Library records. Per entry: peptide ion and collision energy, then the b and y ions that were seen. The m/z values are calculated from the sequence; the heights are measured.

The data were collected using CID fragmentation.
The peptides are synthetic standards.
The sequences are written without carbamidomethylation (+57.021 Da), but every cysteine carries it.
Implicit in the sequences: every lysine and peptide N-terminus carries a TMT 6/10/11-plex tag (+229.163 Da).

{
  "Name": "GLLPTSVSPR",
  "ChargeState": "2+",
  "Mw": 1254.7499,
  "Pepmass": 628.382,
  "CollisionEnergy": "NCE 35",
  "mz": [272.1717, 273.1557, 287.1917, 359.2037, 372.2060, 400.2757, 458.2722, 485.2900, 513.3598, 545.3042, 610.4125, 646.3519, 711.4603, 743.4046, 798.4922, 856.4887, 897.5607, 969.5728, 984.5927, 1081.6455],
  "ab": [7, 1, 16, 5, 19, 54, 5, 15, 88, 5, 18, 4, 8, 100, 17, 38, 18, 9, 39, 5],
  "assignment": ["y2", "y5²⁺", "b1", "y3", "y7²⁺", "b2", "y4", "y9²⁺", "b3", "y5", "b4", "y6", "b5", "y7", "b6", "y8", "b7", "y9", "b8", "b9"]
}

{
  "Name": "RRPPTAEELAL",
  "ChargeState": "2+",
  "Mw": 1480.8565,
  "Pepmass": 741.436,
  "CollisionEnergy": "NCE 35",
  "mz": [386.2713, 419.2664, 454.7850, 519.3063, 542.3724, 548.8035, 574.3083, 583.8276, 639.4252, 640.3696, 645.3454, 675.8882, 843.4458, 940.4986, 1096.5997],
  "ab": [10, 4, 12, 35, 32, 2, 3, 63, 3, 45, 7, 100, 1, 52, 15],
  "assignment": ["b1", "b5²⁺", "b6²⁺", "b7²⁺", "b2", "y10²⁺", "y5", "b8²⁺", "b3", "b9²⁺", "y6", "b10²⁺", "y8", "y9", "y10"]
}

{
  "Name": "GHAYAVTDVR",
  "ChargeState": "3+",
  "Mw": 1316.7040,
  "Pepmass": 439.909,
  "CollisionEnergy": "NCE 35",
  "mz": [175.1190, 212.6289, 248.1475, 274.1874, 295.1689, 329.6791, 365.1977, 389.2143, 412.2191, 414.7319, 424.2506, 447.7376, 465.2558, 490.2620, 495.2877, 522.7692, 589.3304, 658.3510, 660.3675, 729.3881, 823.4308],
  "ab": [3, 4, 8, 96, 1, 40, 74, 4, 4, 21, 15, 1, 4, 19, 19, 100, 19, 6, 26, 6, 4],
  "assignment": ["y1", "b2²⁺", "b3²⁺", "y2", "y5²⁺", "b4²⁺", "b5²⁺", "y3", "y7²⁺", "b6²⁺", "b2", "y8²⁺", "b7²⁺", "y4", "b3", "b8²⁺", "y5", "b4", "y6", "b5", "y7"]
}

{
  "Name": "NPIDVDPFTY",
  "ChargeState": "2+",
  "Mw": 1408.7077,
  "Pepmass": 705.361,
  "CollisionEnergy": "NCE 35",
  "mz": [283.1288, 344.2131, 527.2500, 554.3500, 642.2770, 669.3769, 741.3454, 768.4453, 856.3723, 883.4723, 980.5250, 1066.5092, 1127.5934, 1228.6411],
  "ab": [9, 5, 35, 12, 70, 5, 3, 100, 9, 83, 1, 6, 19, 1],
  "assignment": ["y2", "b1", "y4", "b3", "y5", "b4", "y6", "b5", "y7", "b6", "b7", "y9", "b8", "b9"]
}

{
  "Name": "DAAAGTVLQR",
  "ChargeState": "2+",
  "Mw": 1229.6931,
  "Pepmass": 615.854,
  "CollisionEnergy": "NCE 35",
  "mz": [175.1190, 303.1775, 345.1971, 372.7218, 408.2403, 416.2616, 487.2714, 515.3300, 558.3085, 673.3992, 716.3776, 744.4363, 815.4734, 886.5105, 928.5301, 1056.5887],
  "ab": [5, 5, 62, 1, 3, 35, 35, 8, 34, 31, 39, 38, 100, 84, 45, 33],
  "assignment": ["y1", "y2", "b1", "y7²⁺", "y8²⁺", "y3", "b3", "y4", "b4", "y6", "b6", "y7", "y8", "y9", "b8", "b9"]
}

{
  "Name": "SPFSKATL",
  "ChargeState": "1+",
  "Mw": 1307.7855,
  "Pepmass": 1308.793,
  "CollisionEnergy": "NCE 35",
  "mz": [561.3234, 648.3555, 661.4446, 748.4766, 895.5450, 992.5978, 1005.6133, 1076.6505, 1177.6981],
  "ab": [3, 3, 7, 9, 2, 100, 46, 58, 40],
  "assignment": ["b3", "b4", "y4", "y5", "y6", "y7", "b5", "b6", "b7"]
}

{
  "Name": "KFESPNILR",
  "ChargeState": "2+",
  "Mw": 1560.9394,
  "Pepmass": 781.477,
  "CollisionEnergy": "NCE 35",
  "mz": [288.2030, 401.2871, 475.7892, 515.3300, 524.3156, 581.3370, 587.4281, 612.3828, 637.8791, 694.4211, 699.4148, 734.4965, 828.4574, 863.5391, 950.5712, 975.5258, 1161.6669, 1274.7509, 1387.8350],
  "ab": [2, 3, 6, 2, 2, 90, 37, 20, 54, 39, 100, 16, 10, 77, 20, 42, 11, 17, 36],
  "assignment": ["y2", "y3", "b4²⁺", "y4", "b5²⁺", "b6²⁺", "b1", "y5", "b7²⁺", "b8²⁺", "y6", "b2", "y7", "b3", "b4", "y8", "b6", "b7", "b8"]
}